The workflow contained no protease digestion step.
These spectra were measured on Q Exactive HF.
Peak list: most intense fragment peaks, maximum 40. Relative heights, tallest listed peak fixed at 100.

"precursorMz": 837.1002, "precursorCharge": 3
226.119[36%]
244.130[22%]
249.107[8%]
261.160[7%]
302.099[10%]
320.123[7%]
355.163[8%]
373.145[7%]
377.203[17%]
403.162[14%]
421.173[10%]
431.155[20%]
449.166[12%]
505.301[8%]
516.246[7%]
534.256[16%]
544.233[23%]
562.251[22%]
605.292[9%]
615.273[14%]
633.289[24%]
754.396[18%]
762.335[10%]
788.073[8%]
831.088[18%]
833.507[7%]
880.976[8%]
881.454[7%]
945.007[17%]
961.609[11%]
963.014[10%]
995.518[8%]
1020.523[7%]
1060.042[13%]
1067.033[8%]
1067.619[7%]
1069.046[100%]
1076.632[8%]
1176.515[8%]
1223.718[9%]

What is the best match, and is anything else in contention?
[Acetyl]-SDKPDMAEIEKFDKSKLKKTE
P(correct): 0.98

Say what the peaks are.
249.107 (y(2)) | 355.163 (b(3)-H2O) | 377.203 (y(3)) | 505.301 (y(4)) | 831.088 (precursor-H2O+++) | 833.507 (y(7)) | 961.609 (y(8)) | 963.014 (y(16)++) | 1020.523 (y(17)++) | 1060.042 (y(18)-H2O++) | 1067.033 (b(18)++) | 1069.046 (y(18)++) | 1076.632 (y(9)) | 1223.718 (y(10))

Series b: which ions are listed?
b18.

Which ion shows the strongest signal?
It is y(18)++ at m/z 1069.046: the last 18 residues (PDMAEIEKFDKSKLKKTE), charge 2+.

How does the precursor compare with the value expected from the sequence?
Calculated m/z 837.1000 implies an error of +0.2 ppm.